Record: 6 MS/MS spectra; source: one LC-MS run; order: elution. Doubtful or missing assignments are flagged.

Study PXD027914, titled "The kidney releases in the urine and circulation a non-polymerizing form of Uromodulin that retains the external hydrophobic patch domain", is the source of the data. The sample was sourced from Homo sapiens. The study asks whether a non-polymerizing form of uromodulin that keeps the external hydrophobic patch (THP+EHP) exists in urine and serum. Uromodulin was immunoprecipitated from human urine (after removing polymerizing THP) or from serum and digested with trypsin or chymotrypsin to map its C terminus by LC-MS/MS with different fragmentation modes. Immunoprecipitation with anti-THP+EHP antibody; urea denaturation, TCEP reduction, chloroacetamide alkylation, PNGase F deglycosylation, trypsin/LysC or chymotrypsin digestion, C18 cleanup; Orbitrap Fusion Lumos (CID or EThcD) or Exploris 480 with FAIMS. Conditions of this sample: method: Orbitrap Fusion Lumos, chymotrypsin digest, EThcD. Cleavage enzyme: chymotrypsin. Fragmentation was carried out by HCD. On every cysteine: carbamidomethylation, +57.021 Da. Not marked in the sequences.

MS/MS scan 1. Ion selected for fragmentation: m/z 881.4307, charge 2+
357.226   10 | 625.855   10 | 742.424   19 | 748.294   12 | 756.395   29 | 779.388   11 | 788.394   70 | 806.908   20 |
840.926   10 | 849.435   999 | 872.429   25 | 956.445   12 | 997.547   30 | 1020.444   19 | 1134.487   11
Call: SLRATVNPSAPRCM(ox)W
P(correct): 0.90
Calculated monoisotopic mass: 1760.8450 Da; Error: +1.0 ppm; Taxon: Homo sapiens
Annotation: y8 = 1020.444; y9 = 1134.487; b3 = 357.226; b7 = 742.424; b10 = 997.547; b12++ = 625.855; b14++ = 779.388; y5-NH3 = 748.294; y8-CH4SO = 956.445; precursor-CH4SO++ = 849.435; precursor-H2O++ = 872.429

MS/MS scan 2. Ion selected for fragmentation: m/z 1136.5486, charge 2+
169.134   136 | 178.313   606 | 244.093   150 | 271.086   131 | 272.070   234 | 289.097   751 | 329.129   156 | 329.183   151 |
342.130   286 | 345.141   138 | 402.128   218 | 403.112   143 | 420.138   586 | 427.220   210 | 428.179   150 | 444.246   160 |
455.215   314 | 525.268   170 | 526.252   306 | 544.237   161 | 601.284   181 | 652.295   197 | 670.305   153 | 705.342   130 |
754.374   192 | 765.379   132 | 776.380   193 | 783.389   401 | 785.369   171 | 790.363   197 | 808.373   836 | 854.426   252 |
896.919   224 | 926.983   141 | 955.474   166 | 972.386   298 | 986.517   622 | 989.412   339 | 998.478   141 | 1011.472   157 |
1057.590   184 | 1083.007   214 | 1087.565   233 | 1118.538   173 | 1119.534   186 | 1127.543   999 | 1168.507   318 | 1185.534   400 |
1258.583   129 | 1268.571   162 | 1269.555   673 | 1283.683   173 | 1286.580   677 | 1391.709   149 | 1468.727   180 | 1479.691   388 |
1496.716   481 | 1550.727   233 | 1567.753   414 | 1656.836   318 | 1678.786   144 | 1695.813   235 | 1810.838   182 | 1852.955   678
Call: QCMPVCGRPVTPIAQN(deam)QTTL
P(correct): 0.98
Calculated monoisotopic mass: 2271.0810 Da; Error: +0.7 ppm; Taxon: Homo sapiens
Annotation: y6 = 705.342; y7 = 776.380; y9 = 986.517; y10 = 1087.565; y12 = 1283.683; y15 = 1656.836; y17 = 1852.955; y17++ = 926.983; b2 = 289.097; b3 = 420.138; b8 = 989.412; b10 = 1185.534; b11 = 1286.580; b13 = 1496.716; b14 = 1567.753; b15 = 1695.813; b16 = 1810.838; y4-H2O = 444.246; b2-H2O = 271.086; b2-NH3 = 272.070; b3-H2O = 402.128; b3-NH3 = 403.112; b8-NH3 = 972.386; b10-NH3 = 1168.507; b11-H2O = 1268.571; b11-NH3 = 1269.555; b13-NH3 = 1479.691; b14-NH3 = 1550.727; b15-NH3 = 1678.786; b16-H2O++ = 896.919; b18-H2O++ = 1011.472; a11 = 1258.583; a13 = 1468.727; precursor-H2O++ = 1127.543; internal QN(deam) = 244.093; internal N(deam)QT = 345.141; internal PIAQN(deam) = 525.268

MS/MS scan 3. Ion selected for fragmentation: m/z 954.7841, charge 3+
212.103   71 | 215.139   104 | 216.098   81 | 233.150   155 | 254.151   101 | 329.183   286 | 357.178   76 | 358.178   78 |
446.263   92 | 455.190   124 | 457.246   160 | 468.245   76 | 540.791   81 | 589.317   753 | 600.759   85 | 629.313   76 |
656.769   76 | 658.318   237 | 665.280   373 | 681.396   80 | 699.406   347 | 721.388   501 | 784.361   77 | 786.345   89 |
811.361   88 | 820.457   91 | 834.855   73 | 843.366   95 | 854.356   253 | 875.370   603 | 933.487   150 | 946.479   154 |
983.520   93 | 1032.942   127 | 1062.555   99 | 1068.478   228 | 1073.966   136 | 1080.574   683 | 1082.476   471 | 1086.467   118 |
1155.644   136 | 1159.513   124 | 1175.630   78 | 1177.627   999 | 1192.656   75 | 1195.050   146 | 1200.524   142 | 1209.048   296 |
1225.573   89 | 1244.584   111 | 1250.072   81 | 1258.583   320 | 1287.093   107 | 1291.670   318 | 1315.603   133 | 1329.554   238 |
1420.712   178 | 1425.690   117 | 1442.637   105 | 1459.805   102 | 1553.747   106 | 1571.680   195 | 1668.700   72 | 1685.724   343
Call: no reliable match

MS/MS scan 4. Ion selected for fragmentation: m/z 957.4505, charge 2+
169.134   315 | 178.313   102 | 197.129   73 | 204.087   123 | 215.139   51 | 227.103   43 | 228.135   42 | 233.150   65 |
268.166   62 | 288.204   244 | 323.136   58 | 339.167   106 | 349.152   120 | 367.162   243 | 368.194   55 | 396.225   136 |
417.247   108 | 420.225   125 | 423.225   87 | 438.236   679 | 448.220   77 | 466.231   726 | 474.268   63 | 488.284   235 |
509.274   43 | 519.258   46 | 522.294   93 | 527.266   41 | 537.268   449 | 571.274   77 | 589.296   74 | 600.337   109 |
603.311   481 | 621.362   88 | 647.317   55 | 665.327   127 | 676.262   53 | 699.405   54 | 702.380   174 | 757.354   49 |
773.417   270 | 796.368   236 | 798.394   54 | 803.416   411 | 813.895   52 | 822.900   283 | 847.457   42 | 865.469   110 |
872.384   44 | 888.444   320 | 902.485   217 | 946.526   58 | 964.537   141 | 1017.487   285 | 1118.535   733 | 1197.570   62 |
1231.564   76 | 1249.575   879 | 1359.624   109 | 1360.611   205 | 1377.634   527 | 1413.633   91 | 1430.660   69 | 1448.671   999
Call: Q(-nh3)GTPVAQMTEDAVDAERL
P(correct): 0.70
Annotation: y2 = 288.204; y3 = 417.247; y4 = 488.284; y5 = 603.311; y6 = 702.380; y7 = 773.417; y8 = 888.444; y9 = 1017.487; y10 = 1118.535; y11 = 1249.575; y12 = 1377.634; y13 = 1448.671; y15++ = 822.900; b4 = 367.162; b5 = 466.231; b6 = 537.268; b7 = 665.327; b8 = 796.368; y11-H2O = 1231.564; y12-H2O = 1359.624; y12-NH3 = 1360.611; y13-H2O = 1430.660; y15-H2O++ = 813.895; b4-H2O = 349.152; b5-H2O = 448.220; b6-H2O = 519.258; b7-H2O = 647.317; a4 = 339.167; a5 = 438.236; a6 = 509.274; internal PV-CO = 169.134; internal PV = 197.129; internal PVA = 268.166; internal PVAQ = 396.225; internal PVAQM = 527.266

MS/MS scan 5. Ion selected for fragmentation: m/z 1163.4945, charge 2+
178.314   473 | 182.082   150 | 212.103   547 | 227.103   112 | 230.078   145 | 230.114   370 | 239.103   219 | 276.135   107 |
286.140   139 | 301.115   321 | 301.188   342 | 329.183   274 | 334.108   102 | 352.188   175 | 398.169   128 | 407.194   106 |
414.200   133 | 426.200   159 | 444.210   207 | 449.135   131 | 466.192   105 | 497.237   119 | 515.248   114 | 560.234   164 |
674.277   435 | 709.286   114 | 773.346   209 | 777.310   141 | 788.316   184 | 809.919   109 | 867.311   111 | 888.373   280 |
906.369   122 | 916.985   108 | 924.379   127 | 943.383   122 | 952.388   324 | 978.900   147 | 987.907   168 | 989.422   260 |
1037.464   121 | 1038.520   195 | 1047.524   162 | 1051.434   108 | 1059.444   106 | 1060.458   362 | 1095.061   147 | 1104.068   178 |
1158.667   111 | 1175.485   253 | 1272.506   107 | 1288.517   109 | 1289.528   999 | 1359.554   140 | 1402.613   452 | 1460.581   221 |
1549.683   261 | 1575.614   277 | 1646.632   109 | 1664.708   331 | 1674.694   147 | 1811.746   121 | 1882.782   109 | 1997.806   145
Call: ASAVDAM(ox)DFINDATDVNDALGY + a sodium ion in place of a proton (+21.982 Da) (site open)
P(correct): 0.90
Taxon: Homo sapiens
Annotation: y1 = 182.082; y2 = 239.103; y3 = 352.188; y5 = 560.234; y6 = 674.277; y7 = 773.346; y8 = 888.373; y9 = 989.422; y10 = 1060.458; y11 = 1175.485; y12 = 1289.528; y13 = 1402.613; y14 = 1549.683; y15 = 1664.708; y16 = 1811.746; y17 = 1882.782; y18 = 1997.806; b3 = 230.114; b4 = 329.183; b5 = 444.210; b6 = 515.248; b8 = 777.310; b9 = 924.379; b10 = 1037.464; y12-NH3 = 1272.506; b3-H2O = 212.103; b5-H2O = 426.200; b6-H2O = 497.237; b9-H2O = 906.369; a4 = 301.188; internal ND = 230.078; internal AVD = 286.140; internal NDA = 301.115; internal DAM(ox) = 334.108; internal INDA = 414.200; internal DAM(ox)D = 449.135

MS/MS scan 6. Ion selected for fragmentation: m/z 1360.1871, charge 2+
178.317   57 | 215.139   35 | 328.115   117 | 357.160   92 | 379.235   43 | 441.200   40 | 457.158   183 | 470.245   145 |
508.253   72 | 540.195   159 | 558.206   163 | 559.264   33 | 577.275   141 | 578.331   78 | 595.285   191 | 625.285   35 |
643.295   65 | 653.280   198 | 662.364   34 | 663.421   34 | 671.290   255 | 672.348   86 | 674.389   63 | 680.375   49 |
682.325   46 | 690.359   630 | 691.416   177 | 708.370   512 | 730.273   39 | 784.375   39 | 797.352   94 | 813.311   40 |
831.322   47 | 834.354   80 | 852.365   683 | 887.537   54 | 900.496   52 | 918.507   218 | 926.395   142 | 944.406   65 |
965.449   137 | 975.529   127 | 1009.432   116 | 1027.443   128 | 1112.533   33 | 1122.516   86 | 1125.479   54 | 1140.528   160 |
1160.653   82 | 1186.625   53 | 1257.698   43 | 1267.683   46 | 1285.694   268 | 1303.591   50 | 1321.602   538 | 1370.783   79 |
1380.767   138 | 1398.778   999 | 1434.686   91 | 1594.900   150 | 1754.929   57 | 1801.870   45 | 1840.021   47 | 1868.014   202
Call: ELQHSIPLGPNVLPVCLPDN(deam)ETLY
P(correct): 0.80
Annotation: y7 = 852.365; y8 = 965.449; y9 = 1125.479; y11 = 1321.602; y12 = 1434.686; y16 = 1801.870; b4 = 508.253; b5 = 595.285; b6 = 708.370; b8 = 918.507; b9 = 975.529; b11 = 1186.625; b12 = 1285.694; b13 = 1398.778; b15 = 1594.900; b16 = 1754.929; b17 = 1868.014; y7-H2O = 834.354; y11-H2O = 1303.591; b5-H2O = 577.275; b6-H2O = 690.359; b8-H2O = 900.496; b12-H2O = 1267.683; b13-H2O = 1380.767; a2 = 215.139; a6 = 680.375; a12 = 1257.698; a13 = 1370.783; a17 = 1840.021; internal PDN(deam) = 328.115; internal PVC = 357.160; internal LPDN(deam) = 441.200; internal PDN(deam)E = 457.158; internal LPVC = 470.245; internal PDN(deam)ET = 558.206; internal PLGPNV = 578.331; internal PDN(deam)ETL = 671.290; internal PVCLPD = 682.325